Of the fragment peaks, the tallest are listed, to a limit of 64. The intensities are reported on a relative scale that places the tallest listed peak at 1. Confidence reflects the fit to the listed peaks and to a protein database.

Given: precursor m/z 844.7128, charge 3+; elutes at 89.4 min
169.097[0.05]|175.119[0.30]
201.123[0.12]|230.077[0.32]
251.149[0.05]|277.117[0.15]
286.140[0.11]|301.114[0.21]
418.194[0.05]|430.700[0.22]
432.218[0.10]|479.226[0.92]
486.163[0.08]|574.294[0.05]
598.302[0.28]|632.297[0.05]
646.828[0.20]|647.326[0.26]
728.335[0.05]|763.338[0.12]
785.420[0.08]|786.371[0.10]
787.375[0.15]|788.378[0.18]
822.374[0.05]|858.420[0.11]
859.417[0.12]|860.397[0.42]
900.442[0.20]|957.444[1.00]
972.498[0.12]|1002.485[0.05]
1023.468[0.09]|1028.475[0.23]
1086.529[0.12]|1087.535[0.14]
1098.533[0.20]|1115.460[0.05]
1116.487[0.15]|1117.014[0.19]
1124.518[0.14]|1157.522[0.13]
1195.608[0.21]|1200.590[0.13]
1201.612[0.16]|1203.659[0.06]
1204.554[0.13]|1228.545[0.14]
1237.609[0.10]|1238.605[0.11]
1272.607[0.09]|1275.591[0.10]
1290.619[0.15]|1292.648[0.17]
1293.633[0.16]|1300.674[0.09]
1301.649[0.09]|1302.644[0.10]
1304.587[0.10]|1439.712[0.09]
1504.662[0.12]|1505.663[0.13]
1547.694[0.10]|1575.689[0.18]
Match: NDAPEDRTESLFEAPPMAEQER (confidence 99%)
Monoisotopic mass: 2531.1234 Da | Explained intensity: 50% | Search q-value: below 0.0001 | Source protein: Segregation and condensation protein B (scpB, Q5LQJ0) | Position in protein: 2-23 | Residues the ladder does not order: N1-D2, P4-S10, A18-E19, Q20-E21
Fragment assignments:
| m/z | ion |
|---|---|
| 175.119 | y1+ |
| 432.218 | y3+ |
| 632.297 | y5+ |
| 763.338 | y6+ |
| 860.397 | y7+ |
| 430.700 | y7++ |
| 957.444 | y8+ |
| 479.226 | y8++ |
| 1028.475 | y9+ |
| 1157.522 | y10+ |
| 1304.587 | y11+ |
| 230.077 | b2+ |
| 301.114 | b3+ |
| 1115.460 | b10+ |
| 1228.545 | b11+ |
| 1504.662 | b13+ |
| 1575.689 | b14+ |
| 1547.694 | a14+ |
| 169.097 | int AP |
| 201.123 | int SL |
| 277.117 | int FE |
| 1505.663 | b13+ iso1 |

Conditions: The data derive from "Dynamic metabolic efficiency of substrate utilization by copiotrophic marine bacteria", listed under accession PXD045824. Species listed for the study: Alteromonas macleodii and Ruegeria pomeroyi DSS-3. Conditions of this sample: strain: DSS-3; material: cells; medium: acetate. For digestion, trypsin was used. Analysis was carried out on Orbitrap Fusion.